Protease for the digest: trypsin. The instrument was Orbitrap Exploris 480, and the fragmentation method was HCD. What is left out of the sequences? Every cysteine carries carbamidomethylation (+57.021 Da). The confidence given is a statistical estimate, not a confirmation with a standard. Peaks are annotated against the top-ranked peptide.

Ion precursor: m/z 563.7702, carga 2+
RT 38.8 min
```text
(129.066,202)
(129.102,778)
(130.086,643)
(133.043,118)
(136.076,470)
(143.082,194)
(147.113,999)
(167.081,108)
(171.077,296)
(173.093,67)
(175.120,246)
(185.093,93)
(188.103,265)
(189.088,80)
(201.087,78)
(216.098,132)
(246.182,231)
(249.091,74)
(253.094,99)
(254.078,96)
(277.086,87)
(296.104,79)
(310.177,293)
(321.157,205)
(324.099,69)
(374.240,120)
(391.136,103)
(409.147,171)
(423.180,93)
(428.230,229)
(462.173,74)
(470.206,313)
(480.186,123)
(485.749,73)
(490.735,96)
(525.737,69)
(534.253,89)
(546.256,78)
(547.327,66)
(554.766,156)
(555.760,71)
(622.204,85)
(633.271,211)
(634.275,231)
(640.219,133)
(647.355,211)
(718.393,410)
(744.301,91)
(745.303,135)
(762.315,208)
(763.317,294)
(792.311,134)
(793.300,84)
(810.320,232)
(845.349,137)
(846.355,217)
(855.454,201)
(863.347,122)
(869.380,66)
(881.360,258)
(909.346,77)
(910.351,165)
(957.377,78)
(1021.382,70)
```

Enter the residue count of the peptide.
The peptide is 10 residues long.

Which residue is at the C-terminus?
That is lysine (K).

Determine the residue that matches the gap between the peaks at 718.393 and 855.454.
Gap of 137.061 observed, consistent with residue mass 137.059 for histidine (H).

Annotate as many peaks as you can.
147.113  y1+ +K
246.182  y2+ +V
374.240  y4+ +GA
647.355  y6+ +CL
718.393  y7+ +A
855.454  y8+ +H
428.230  y8++
485.749  y9++ +D
409.147  b3+ +(ac)-NDH
480.186  b4+ +A
640.219  b5+ +C
810.320  b7+ +LG
881.360  b8+ +A
129.102  y1-H2O+
130.086  y1-NH3+
254.078  b2-H2O+
391.136  b3-H2O+
462.173  b4-H2O+
622.204  b5-H2O+
792.311  b7-H2O+
793.300  b7-NH3+
863.347  b8-H2O+
129.066  a1+
554.766  parent-H2O++
253.094  DH internal
133.043  immonium C(cam)

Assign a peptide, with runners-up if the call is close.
{"(ac)-NDHACLGAVK": 0.90}

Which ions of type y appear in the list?
y1, y2, y4, y6, y7, y8 and y9.